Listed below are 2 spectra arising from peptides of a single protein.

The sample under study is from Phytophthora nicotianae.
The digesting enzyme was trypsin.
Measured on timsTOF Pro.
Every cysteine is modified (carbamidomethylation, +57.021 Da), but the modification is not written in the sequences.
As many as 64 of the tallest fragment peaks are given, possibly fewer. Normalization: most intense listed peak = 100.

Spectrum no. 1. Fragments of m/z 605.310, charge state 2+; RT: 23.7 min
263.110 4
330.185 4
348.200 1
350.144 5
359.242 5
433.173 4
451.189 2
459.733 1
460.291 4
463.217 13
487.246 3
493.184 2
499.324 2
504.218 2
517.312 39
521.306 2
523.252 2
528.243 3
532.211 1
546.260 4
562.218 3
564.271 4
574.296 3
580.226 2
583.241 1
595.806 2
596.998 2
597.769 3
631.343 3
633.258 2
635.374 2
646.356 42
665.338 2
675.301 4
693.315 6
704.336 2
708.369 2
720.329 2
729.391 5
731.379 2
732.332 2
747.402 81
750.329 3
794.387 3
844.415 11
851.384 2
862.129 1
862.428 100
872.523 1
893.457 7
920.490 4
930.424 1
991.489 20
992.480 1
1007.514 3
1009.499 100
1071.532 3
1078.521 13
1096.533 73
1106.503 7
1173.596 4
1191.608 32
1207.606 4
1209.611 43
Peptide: LSFDTEGTIAR
Conf.: high
Other possibilities: none in contention
What each peak is: b3-H2O at 330.185; y3 at 359.242; y4 at 460.291; b4 at 463.217; y5 at 517.312; b5-H2O at 546.260; b5 at 564.271; y6 at 646.356; b6-H2O at 675.301; b6 at 693.315; y7-H2O at 729.391; b7-H2O at 732.332; y7 at 747.402; b7 at 750.329; y8-H2O at 844.415; b8 at 851.384; y8 at 862.428; y9-H2O at 991.489; y9-NH3 at 992.480; y9 at 1009.499; y10-H2O at 1078.521; y10 at 1096.533; precursor at 1209.611

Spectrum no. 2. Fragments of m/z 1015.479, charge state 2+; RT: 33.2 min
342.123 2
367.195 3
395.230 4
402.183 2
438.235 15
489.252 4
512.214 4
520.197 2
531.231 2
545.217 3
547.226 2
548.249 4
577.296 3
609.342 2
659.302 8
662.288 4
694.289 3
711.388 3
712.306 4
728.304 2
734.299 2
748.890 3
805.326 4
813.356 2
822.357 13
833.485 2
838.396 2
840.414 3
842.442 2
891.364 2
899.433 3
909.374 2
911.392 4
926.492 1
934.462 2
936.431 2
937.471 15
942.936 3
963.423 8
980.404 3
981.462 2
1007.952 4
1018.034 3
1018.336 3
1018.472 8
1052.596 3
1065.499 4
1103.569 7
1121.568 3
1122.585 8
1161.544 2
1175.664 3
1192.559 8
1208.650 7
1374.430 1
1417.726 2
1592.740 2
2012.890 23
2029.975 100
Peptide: AAQMEQYSALVDDAVAYGK
Conf.: high
Other possibilities: none in contention
What each peak is: y3 at 367.195; b4 at 402.183; y4 at 438.235; b5 at 531.231; b7-NH3 at 805.326; b7 at 822.357; y8 at 838.396; b8-H2O at 891.364; b8 at 909.374; y9 at 937.471; b9 at 980.404; y11-H2O at 1103.569; y11 at 1121.568; b11 at 1192.559; b15 at 1592.740

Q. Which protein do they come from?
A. Transaldolase (AM587_10015854, W2LGM5).

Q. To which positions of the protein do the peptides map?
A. AAQMEQYSALVDDAVAYGK (52-70), LSFDTEGTIAR (113-123).

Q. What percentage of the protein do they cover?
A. Coverage = 30/334 residues = 9%.